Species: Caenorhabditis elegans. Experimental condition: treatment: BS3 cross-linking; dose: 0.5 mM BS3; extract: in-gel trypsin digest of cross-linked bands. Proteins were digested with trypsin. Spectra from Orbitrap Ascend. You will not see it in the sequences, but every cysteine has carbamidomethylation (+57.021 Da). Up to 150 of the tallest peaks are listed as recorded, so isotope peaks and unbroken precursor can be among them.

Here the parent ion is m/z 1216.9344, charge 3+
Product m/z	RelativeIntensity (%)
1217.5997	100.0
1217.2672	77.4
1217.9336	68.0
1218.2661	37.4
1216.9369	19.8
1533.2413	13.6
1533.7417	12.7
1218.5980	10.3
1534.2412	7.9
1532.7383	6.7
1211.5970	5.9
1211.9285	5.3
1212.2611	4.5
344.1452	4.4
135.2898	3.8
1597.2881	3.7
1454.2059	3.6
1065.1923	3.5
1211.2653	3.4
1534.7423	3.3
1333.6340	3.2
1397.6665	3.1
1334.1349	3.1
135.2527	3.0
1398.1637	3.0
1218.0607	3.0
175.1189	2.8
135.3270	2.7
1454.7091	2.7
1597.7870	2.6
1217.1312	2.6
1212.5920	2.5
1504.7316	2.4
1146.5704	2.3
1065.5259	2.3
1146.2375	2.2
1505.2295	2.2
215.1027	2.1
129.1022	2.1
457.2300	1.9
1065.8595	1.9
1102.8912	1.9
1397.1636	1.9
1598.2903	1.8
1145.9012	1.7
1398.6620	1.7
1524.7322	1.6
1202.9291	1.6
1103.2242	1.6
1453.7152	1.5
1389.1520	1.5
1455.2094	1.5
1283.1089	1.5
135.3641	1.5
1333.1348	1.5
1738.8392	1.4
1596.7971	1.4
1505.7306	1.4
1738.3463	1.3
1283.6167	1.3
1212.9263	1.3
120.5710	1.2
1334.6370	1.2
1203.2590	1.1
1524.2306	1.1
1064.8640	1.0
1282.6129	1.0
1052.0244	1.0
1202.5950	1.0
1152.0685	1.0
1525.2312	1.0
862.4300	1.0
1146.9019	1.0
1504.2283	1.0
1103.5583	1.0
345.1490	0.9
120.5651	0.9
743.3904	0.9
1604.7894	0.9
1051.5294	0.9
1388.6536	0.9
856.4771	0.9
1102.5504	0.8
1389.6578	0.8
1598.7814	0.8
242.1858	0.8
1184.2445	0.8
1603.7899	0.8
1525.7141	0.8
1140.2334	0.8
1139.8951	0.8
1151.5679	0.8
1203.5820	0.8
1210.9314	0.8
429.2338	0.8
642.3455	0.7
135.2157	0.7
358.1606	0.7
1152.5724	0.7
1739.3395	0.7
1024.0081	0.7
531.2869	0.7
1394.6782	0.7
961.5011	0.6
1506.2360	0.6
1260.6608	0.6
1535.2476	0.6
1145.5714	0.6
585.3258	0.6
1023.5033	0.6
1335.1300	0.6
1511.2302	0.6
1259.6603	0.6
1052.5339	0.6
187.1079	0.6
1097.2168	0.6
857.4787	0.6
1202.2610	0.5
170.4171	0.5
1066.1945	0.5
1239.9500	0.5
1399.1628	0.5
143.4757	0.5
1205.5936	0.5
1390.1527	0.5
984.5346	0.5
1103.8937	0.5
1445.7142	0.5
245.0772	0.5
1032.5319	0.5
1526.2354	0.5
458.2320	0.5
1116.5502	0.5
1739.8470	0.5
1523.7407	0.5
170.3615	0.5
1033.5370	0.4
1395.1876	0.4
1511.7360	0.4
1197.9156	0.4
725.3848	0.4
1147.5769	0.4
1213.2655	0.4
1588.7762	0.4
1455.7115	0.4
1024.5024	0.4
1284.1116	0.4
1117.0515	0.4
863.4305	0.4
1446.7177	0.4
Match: VDELKGTLQTMMAENIRDNTELNAVTTELQDR
Match confidence: very high
PTMs: none | Calculated monoisotopic mass: 3647.7771 Da | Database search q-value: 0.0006 | Taxon: Caenorhabditis elegans
What each peak is: 1217.60 precursor+++ 13C2, 1217.27 precursor+++ 13C, 1217.93 precursor+++ 13C3, 1216.94 precursor+++, 1533.24 y27++ 13C, 1533.74 y27++ 13C2, 1534.24 y27++ 13C3, 1532.74 y27++, 1211.60 precursor-NH3+++ 13C, 1211.93 precursor-NH3+++ 13C2, 1212.26 precursor-NH3+++ 13C3, 344.15 b3, 1597.29 y28++ 13C, 1454.21 y25++ 13C, 1211.27 precursor-NH3+++, 1333.63 y23++ 13C, 1397.67 y24++ 13C, 1334.13 y23++ 13C2, 1398.16 y24++ 13C2, 175.12 y1, 1454.71 y25++ 13C2, 1597.79 y28++ 13C2, 1504.73 y26++ 13C, 1146.57 y30+++ 13C3, 1146.24 y30+++ 13C2, 1505.23 y26++ 13C2, 215.10 b2, 457.23 b4, 1102.89 y29+++ 13C, 1397.16 y24++, 1598.29 y28++ 13C3, 1145.90 y30+++ 13C, 1398.66 y24++ 13C3, 1524.73 y27-NH3++ 13C, 1103.22 y29+++ 13C2, 1453.72 y25++, 1389.15 y24-NH3++ 13C, 1455.21 y25++ 13C3, 1283.11 y22++ 13C, 1333.13 y23++, 1596.80 y28++, 1505.73 y26++ 13C3, 1283.62 y22++ 13C2, 1334.64 y23++ 13C3, 1524.23 y27-NH3++, 1282.61 y22++, 1052.02 y18++ 13C, 1152.07 y20++ 13C, 1525.23 y27-NH3++ 13C2, 862.43 y7, 1504.23 y26++, 1103.56 y29+++ 13C3, 345.15 b3 13C, 743.39 b7, 1604.79 y14 13C, 1051.53 y18++, 1388.65 y24-NH3++, 856.48 b8, 1102.55 y29+++, 1389.66 y24-NH3++ 13C2, 242.19 int. LK, 1603.79 y14, 1151.57 y20++, 1210.93 precursor-H2O+++, 429.23 a4, 642.35 b6, 358.16 int. DEL, 1152.57 y20++ 13C2, 1024.01 b18++ 13C, 531.29 y4, 961.50 y8, 1260.66 y11 13C, 1145.57 y30+++, 585.33 b5, 1023.50 b18++, 1259.66 y11, 1052.53 y18++ 13C2, 187.11 a2, 857.48 b8 13C, 1390.15 y24-NH3++ 13C3, 984.53 b9, 245.08 int. DE, 1032.53 y9, 458.23 b4 13C, 1523.74 y27-H2O++, 1033.54 y9 13C, 725.38 b7-H2O, 1024.50 b18++ 13C2, 1284.11 y22++ 13C3, 863.43 y7 13C